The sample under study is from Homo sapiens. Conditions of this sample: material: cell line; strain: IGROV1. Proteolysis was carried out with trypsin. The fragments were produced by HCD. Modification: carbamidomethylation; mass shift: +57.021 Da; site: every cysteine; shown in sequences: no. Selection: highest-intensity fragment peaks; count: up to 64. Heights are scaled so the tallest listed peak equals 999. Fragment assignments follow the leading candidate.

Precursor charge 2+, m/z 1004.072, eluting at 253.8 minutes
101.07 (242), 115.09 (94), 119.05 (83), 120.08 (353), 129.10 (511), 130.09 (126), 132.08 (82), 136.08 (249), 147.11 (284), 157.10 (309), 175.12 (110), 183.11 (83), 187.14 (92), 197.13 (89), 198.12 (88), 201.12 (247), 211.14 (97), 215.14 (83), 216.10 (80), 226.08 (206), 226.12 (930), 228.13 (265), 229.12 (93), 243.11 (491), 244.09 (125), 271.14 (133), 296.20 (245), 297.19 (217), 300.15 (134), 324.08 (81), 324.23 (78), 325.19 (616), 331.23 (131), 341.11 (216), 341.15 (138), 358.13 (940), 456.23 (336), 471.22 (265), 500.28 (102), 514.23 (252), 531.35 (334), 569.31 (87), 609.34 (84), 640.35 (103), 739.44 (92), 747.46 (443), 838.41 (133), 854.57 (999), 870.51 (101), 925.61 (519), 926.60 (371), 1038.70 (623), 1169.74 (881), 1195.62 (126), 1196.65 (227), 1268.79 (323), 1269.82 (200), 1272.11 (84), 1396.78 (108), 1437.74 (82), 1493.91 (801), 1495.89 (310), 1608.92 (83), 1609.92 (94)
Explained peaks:
  101.07 immonium Q
  129.10 a1
  130.09 y1-17
  147.11 y1
  157.10 b1
  183.11 int IS-18
  198.12 int PQ-28
  201.12 int IS
  211.14 int PL
  216.10 int QD-28
  226.12 int PQ
  228.13 int QV
  243.11 int NQ
  244.09 int QD
  271.14 b2
  324.23 int PLI
  325.19 int PQV
  331.23 y3
  341.15 int QDP
  358.13 int NQD
  456.23 int PQVM
  514.23 b4
  531.35 y5
  569.31 int PQVML
  640.35 int PQVMLA
  747.46 y14^2
  838.41 b7
  854.57 y8
  925.61 y9
  1038.70 y10
  1169.74 y11
  1268.79 y12
  1493.91 y14
  1608.92 y15
  1609.92 y15 iso1
Sequence: [+43.0058]-INQDPQVMLAPLISIALK [almost certain, 99%]
Calculated monoisotopic mass: 2006.1234 Da; Explained intensity: 72%; Cleavages seen: 12 of 17; Measured neutral mass: 2006.129 Da; Order not shown by the fragments: P5-Q6, P11-I13, S14-I15, A16-L17